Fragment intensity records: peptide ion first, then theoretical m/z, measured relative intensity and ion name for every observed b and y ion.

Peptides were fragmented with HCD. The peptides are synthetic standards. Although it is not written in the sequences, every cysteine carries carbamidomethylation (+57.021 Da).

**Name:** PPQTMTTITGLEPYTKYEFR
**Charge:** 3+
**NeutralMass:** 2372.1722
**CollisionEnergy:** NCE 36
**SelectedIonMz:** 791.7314
#MZ,Int. [%],ion
175.119,27,y1
195.113,6,b2
226.119,19,y3++
322.187,27,y2
323.171,8,b3
424.219,12,b4
451.230,5,y3
503.753,5,y7++
552.280,24,y8++
555.260,13,b5
614.293,24,y4
656.307,12,b6
742.388,24,y5
757.355,39,b7
843.436,51,y6
870.439,9,b8
1006.499,17,y7
1028.508,10,b10
1103.552,100,y8
1232.595,15,y9
1270.635,7,b12
1402.700,11,y11
1759.894,5,b16
//

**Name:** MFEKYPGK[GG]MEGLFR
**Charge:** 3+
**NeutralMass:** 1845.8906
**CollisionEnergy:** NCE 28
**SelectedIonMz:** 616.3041
#MZ,Int. [%],ion
175.119,9,y1
279.116,27,b2
322.187,7,y2
376.692,2,y6++
408.159,9,b3
435.271,4,y3
492.293,42,y4
497.761,6,y7++
526.271,4,y8++
536.254,8,b4
548.268,11,b8++
574.798,61,y9++
621.336,52,y5
656.329,32,y10++
678.310,4,b10++
699.317,21,b5
720.377,35,y11++
752.376,59,y6
784.898,94,y12++
853.391,5,b7
858.432,100,y13++
994.514,3,y7
1051.535,9,y8
1095.529,7,b8
1148.588,59,y9
1311.651,12,y10
//

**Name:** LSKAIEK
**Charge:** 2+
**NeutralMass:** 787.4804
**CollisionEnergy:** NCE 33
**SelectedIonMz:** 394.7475
#MZ,Int. [%],ion
147.113,71,y1
201.123,23,b2
276.155,33,y2
294.689,8,y5++
329.218,5,b3
338.205,20,y6++
389.239,28,y3
400.255,30,b4
460.277,64,y4
513.340,4,b5
588.372,42,y5
675.404,100,y6
//

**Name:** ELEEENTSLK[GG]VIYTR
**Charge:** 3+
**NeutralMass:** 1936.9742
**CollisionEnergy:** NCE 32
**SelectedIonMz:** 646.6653
#MZ,Int. [%],ion
175.119,14,y1
243.134,16,b2
276.167,17,y2
276.661,2,y4++
372.177,9,b3
439.230,71,y3
447.264,18,y6++
501.219,5,b4
503.806,9,y7++
547.322,6,y8++
552.314,94,y4
597.846,6,y9++
651.382,100,y5
654.867,4,y10++
719.388,7,y11++
848.431,5,y13++
893.520,44,y6
1006.604,20,y7
1093.636,29,y8
1194.684,12,y9
1308.727,3,y10
//

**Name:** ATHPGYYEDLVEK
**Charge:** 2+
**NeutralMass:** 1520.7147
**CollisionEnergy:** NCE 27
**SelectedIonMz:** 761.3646
#MZ,Int. [%],ion
147.113,10,y1
276.155,17,y2
310.151,80,b3
375.224,5,y3
407.204,1,b4
464.225,2,b5
488.308,13,y4
517.714,3,b9++
574.256,2,b10++
603.335,4,y5
606.793,23,y10++
627.289,4,b6
675.322,47,y11++
725.846,5,y12++
732.377,3,y6
790.352,2,b7
895.441,5,y7
919.394,2,b8
1034.421,10,b9
1058.504,4,y8
1115.526,11,y9
1147.505,10,b10
1212.578,100,y10
1246.574,11,b11
1375.616,6,b12
//

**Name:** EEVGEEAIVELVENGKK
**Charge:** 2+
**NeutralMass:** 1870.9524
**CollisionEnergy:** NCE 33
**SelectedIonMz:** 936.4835
#MZ,Int. [%],ion
147.113,5,y1
259.092,77,b2
275.208,3,y2
332.229,9,y3
358.161,10,b3
415.182,23,b4
446.272,24,y4
544.225,10,b5
575.315,36,y5
664.875,2,y12++
673.268,8,b6
674.383,31,y6
744.305,21,b7
757.907,6,y14++
787.467,35,y7
807.441,14,y15++
857.389,10,b8
871.962,1,y16++
916.510,58,y8
956.457,5,b9
1015.578,100,y9
1085.500,3,b10
1128.662,51,y10
1199.699,46,y11
1328.742,34,y12
1457.785,8,y13
1514.806,25,y14
1613.875,4,y15
//

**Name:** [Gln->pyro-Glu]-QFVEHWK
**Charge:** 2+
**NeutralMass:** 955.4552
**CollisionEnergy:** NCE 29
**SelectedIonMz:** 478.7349
#MZ,Int. [%],ion
147.113,31,y1
259.108,12,b2
300.150,6,y4++
333.192,96,y2
349.685,59,y5++
358.176,32,b3
423.219,9,y6++
470.251,92,y3
487.219,3,b4
599.294,100,y4
624.278,40,b5
698.362,37,y5
810.357,9,b6
//

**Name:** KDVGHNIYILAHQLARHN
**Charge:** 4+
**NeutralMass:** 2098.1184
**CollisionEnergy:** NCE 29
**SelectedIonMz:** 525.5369
#MZ,Int. [%],ion
133.061,70,y1
269.143,9,b5++
270.120,5,y2
326.164,44,b6++
369.704,9,y6++
382.706,26,b7++
426.221,2,y3
438.233,9,y7++
454.582,7,b12+++
464.238,9,b8++
473.752,12,y8++
497.258,26,y4
520.780,12,b9++
530.294,28,y9++
537.278,12,b5
567.310,5,y14+++
577.322,5,b10++
586.317,9,y15+++
586.836,42,y10++
610.342,21,y5
610.676,2,b16+++
612.840,5,b11++
619.339,12,y16+++
651.321,12,b6
656.362,5,b17+++
657.682,44,y17+++
668.368,100,y11++
681.370,9,b12++
724.910,23,y12++
738.401,16,y6
764.405,2,b7
781.931,12,y13++
875.459,5,y7
//

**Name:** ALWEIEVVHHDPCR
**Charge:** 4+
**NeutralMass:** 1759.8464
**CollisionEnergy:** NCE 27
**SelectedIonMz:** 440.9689
#MZ,Int. [%],ion
175.119,4,y1
185.128,31,b2
216.605,2,y3++
342.648,22,y5++
371.208,3,b3
411.177,36,y6++
432.202,93,y3
460.711,28,y7++
500.250,8,b4
510.246,50,y8++
526.249,18,y12+++
547.229,20,y4
574.767,58,y9++
631.309,100,y10++
684.288,33,y5
695.830,77,y11++
821.347,15,y6
920.416,4,y7
//

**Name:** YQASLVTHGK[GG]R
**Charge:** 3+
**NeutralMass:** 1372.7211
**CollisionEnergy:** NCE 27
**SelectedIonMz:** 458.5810
#MZ,Int. [%],ion
175.119,1,y1
292.129,19,b2
306.172,4,y4++
356.696,7,y5++
363.166,2,b3
406.230,9,y6++
462.772,6,y7++
474.278,13,y3
506.288,18,y8++
541.807,100,y9++
605.836,14,y10++
611.337,15,y4
712.385,25,y5
811.453,7,y6
924.537,1,y7
1011.569,1,y8
//

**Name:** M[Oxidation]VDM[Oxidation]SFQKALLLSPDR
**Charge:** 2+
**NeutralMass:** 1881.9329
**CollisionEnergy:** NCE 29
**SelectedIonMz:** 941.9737
#MZ,Int. [%],ion
175.119,53,y1
247.111,11,b2
362.138,21,b3
387.199,45,y3
474.231,100,y4
509.173,9,b4
587.315,38,y5
687.891,13,y12++
700.399,47,y6
761.408,57,y13++
813.483,45,y7
818.922,60,y14++
868.456,21,y15++
884.520,72,y8
1012.615,49,y9
1140.674,49,y10
1287.742,28,y11
1374.774,43,y12
1409.717,9,b12
1636.836,13,y14
//